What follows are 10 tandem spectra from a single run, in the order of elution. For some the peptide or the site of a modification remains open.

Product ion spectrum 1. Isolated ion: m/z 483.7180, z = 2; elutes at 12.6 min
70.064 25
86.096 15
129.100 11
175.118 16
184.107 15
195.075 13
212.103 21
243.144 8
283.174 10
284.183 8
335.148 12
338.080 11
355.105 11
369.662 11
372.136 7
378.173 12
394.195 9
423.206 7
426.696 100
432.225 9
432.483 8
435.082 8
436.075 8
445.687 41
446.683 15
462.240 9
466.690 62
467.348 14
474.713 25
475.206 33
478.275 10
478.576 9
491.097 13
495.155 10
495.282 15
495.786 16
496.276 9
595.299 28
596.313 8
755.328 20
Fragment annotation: P immonium = 70.064, L/I immonium = 86.096, y1 = 175.118, a2 = 184.107, b2-NH3 = 195.075, b2 = 212.103, y2 = 335.148, b3-NH3 = 355.105, y5-NH3^2 = 369.662, b3 = 372.136, y5^2 = 378.173, y6^2 = 426.696, precursor-H2O^2 = 474.713, precursor-NH3^2 = 475.206, y4 = 595.299, y5 = 755.328
Leading candidate: NPC(+57.02)IFC(+57.02)R
Probability: 95%
Not ruled out: none
Molecular formula: C40H63N13O11S2; Monoisotopic mass: 965.4211 Da; Source protein: Kazal-like domain-containing protein (LOC102149479, A0A9L0S0X5)

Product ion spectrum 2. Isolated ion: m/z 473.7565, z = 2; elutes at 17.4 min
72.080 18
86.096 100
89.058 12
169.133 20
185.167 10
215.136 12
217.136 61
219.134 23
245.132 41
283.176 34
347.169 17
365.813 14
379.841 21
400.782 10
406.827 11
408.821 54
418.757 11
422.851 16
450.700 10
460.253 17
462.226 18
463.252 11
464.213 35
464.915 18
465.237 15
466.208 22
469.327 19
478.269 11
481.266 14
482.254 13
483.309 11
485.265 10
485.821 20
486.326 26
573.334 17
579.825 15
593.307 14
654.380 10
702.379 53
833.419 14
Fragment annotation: L/I immonium = 86.096, a2 = 217.136, b2 = 245.132, y3 = 347.169, y4 = 460.253, precursor-NH3^2 = 465.237, y5 = 573.334, y6 = 702.379, y7 = 833.419
Leading candidate: IMELLGDR
Probability: 99%
Not ruled out: none
Molecular formula: C40H71N11O13S; Monoisotopic mass: 945.4954 Da; Source protein: Amine oxidase [flavin-containing] A (MAOA, Q5NU32)

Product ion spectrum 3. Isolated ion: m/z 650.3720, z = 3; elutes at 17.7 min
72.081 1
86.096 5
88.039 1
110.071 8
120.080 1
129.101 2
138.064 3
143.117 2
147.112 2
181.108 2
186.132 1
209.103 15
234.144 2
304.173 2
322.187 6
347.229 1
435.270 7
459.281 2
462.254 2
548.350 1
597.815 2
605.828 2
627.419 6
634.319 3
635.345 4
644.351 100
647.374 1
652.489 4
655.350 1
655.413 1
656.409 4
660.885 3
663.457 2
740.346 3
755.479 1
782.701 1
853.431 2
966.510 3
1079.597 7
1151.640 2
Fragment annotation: V immonium = 72.081, L/I immonium = 86.096, b11^2 = 597.815, y6 = 656.409, y7 = 755.479
Leading candidate: RPSVALAEQNQVATLPVR
Probability: 60%
Not ruled out: none

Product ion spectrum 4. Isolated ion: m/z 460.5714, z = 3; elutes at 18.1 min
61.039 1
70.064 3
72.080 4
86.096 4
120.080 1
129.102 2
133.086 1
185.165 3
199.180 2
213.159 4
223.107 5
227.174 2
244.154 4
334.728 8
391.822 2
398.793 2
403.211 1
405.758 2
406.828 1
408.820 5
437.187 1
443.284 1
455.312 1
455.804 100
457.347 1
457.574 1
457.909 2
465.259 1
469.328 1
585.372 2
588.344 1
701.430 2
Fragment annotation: P immonium = 70.064, V immonium = 72.080, L/I immonium = 86.096, F immonium = 120.080, y3 = 403.211, b5 = 585.372
Leading candidate: VKPFIC(+57.02)TMPMR
Probability: 60%
Not ruled out: none

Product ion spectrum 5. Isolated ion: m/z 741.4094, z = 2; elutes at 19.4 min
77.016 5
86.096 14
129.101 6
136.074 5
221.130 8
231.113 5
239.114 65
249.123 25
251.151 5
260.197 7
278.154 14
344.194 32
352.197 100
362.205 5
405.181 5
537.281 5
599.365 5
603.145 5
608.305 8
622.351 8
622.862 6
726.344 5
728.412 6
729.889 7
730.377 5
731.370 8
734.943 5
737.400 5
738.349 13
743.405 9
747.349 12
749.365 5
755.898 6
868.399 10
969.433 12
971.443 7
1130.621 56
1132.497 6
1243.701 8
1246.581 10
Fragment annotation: L/I immonium = 86.096, y1-H2O = 129.101, b2 = 239.114, internal HL = 251.151, y2 = 260.197, b3 = 352.197, y12^2 = 622.351, y11 = 1130.621, y12 = 1243.701
Leading candidate: THLPGFVEQAAALK
Probability: 60%
Not ruled out: none

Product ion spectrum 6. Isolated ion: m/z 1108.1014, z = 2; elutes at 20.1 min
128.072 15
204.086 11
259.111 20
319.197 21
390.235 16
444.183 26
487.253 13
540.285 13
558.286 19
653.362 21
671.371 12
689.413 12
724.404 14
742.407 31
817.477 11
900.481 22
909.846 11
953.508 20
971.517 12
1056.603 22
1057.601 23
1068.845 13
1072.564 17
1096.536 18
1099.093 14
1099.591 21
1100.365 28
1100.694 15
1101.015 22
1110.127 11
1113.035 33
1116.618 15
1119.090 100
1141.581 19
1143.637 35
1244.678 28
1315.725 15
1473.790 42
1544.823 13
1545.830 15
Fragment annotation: y3 = 319.197, y4 = 390.235, b6 = 487.253, b7 = 558.286, b8-H2O = 653.362, b8 = 671.371, y7 = 689.413, b9-H2O = 724.404, b9 = 742.407, y9 = 817.477, b11 = 900.481, b12-H2O = 953.508, b12 = 971.517, y12 = 1056.603, y12+i = 1057.601, b13 = 1072.564, precursor-H2O^2 = 1099.093, precursor-NH3^2 = 1099.591, b14-H2O = 1141.581, y13 = 1143.637, y14 = 1244.678, y15 = 1315.725, y17 = 1473.790, y18 = 1544.823, y18+i = 1545.830
Leading candidate: GAATSVAIAGTATSPAAGAVSLAATK
Probability: 90%
Not ruled out: none
Molecular formula: C94H163N27O34; Monoisotopic mass: 2214.1856 Da; Source protein: Golgi associated RAB2B interactor family member 3 (GARIN3, A0A9L0SY79)

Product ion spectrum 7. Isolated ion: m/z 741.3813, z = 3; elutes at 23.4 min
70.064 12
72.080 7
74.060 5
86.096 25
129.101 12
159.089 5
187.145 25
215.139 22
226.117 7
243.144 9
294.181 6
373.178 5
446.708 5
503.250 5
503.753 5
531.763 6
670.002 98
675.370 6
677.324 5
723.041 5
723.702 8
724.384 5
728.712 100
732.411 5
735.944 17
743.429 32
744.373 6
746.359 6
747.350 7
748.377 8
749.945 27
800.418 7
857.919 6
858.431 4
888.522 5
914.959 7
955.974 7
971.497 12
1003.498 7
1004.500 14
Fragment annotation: P immonium = 70.064, V immonium = 72.080, y1^2 = 74.060, L/I immonium = 86.096, y1-H2O = 129.101, a2 = 187.145, b2 = 215.139, y2 = 294.181, y18^3 = 670.002, y15^2 = 857.919, y17^2 = 955.974, y9 = 1003.498, y18^2 = 1004.500
Leading candidate: ITPPVPC(+57.02)GHFIGPGC(+57.02)LPQFK
Probability: 90%
Not ruled out: none
Molecular formula: C103H156N26O25S2; Monoisotopic mass: 2221.1176 Da; Source protein: Acrosin (ACR, F6ZRT9)

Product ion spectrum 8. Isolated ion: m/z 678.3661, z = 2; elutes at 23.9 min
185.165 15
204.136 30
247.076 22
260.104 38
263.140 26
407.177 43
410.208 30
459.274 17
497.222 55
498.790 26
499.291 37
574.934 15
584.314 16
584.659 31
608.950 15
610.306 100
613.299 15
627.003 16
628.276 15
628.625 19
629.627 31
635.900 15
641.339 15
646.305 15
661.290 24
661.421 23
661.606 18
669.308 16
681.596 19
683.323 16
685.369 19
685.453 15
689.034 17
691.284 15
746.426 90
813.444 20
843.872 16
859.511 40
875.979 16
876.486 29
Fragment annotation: y2 = 204.136, b2 = 247.076, b4 = 497.222, y9^2 = 498.790, b5 = 610.306, y7 = 746.426, y8 = 859.511
Leading candidate: DMLHLPGFLQGK
Probability: 90%
Not ruled out: none
Molecular formula: C62H98N16O16S; Monoisotopic mass: 1354.7067 Da; Source protein: Transmembrane protein 190 (TMEM190, A0A3Q2HJ43)

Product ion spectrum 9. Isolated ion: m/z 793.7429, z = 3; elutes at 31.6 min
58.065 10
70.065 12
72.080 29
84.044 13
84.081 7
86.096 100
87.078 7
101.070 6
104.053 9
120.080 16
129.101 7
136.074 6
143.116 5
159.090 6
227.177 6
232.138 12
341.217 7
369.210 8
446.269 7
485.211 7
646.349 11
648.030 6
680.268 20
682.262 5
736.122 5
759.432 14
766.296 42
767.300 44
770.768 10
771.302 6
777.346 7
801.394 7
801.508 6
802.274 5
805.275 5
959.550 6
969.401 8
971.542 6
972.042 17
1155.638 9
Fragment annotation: V immonium = 72.080, E-H2O immonium = 84.044, L/I immonium = 86.096, Q immonium = 101.070, Y immonium = 136.074, y2 = 232.138, y4 = 446.269, y6 = 646.349, y7 = 759.432, y9 = 959.550
Leading candidate: AHGLC(+57.02)YAYGLSVQSILAELTGR
Probability: 60%
Not ruled out: none

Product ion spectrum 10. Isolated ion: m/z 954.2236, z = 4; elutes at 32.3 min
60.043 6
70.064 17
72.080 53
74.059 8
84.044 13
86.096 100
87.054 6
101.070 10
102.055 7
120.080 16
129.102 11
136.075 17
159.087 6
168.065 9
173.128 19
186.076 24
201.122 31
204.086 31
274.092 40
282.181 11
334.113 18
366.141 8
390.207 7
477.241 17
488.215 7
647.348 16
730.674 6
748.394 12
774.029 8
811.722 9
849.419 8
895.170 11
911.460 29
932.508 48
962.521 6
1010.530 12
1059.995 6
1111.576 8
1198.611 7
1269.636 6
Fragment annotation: S immonium = 60.043, P immonium = 70.064, V immonium = 72.080, T immonium = 74.059, E-H2O immonium = 84.044, L/I immonium = 86.096, Q immonium = 101.070, E immonium = 102.055, Y immonium = 136.075, a2 = 173.128, b2 = 201.122, b3-H2O = 282.181, y3 = 390.207, y4 = 477.241, y6 = 647.348, y7 = 748.394, y8 = 911.460, y9 = 1010.530, b21^2 = 1059.995, y10 = 1111.576, y11 = 1198.611, y12 = 1269.636
Leading candidate: VTVEDEDDLVAEADHLAGPAAAELLASTVYTGISQSR
Probability: 90%
Not ruled out: none
Molecular formula: C163H261N43O62; Monoisotopic mass: 3812.8592 Da

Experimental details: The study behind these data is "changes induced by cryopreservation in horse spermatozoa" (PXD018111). The origin of the sample is Equus caballus. Conditions of this sample: material: spermatozoa; method: UHPLC-Q-TOF MS/MS, positive mode. Digestion of the proteins employed trypsin. How were the ions fragmented? By CID.